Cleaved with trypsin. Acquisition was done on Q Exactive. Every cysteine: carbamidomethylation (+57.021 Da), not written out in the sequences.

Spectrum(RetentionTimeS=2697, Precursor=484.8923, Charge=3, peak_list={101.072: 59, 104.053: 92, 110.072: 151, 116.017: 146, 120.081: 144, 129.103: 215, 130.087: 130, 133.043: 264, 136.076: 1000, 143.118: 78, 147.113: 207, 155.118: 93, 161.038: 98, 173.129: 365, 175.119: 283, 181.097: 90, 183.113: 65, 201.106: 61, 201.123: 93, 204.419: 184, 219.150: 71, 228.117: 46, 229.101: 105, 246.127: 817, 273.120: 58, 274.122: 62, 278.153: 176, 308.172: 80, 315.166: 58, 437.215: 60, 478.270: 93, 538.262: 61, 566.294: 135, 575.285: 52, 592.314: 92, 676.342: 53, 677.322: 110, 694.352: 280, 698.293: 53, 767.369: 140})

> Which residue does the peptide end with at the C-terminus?
The residue is lysine (K).

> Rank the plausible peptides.
GIHETCYNSIMK
Confidence: 99%
Other contenders: n/a

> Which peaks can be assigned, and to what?
immonium M at 104.053, immonium H at 110.072, y1-H2O+ at 129.103, y1-NH3+ at 130.087, immonium C(cam) at 133.043, immonium Y at 136.076, a2+ at 143.118, y1+ at 147.113, y2+ at 278.153, b3+ at 308.172, NSI internal at 315.166, b4+ at 437.215, y4+ at 478.270, b5+ at 538.262, y5-NH3+ at 575.285, y5+ at 592.314, b6+ at 698.293

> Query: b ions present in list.
b3, b4, b5 and b6.

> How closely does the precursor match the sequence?
Error +0.9 ppm vs. calculated m/z 484.8919.

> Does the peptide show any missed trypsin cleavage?
None were missed.

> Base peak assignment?
m/z 136.076 is due to immonium Y, that is, the immonium ion of tyrosine.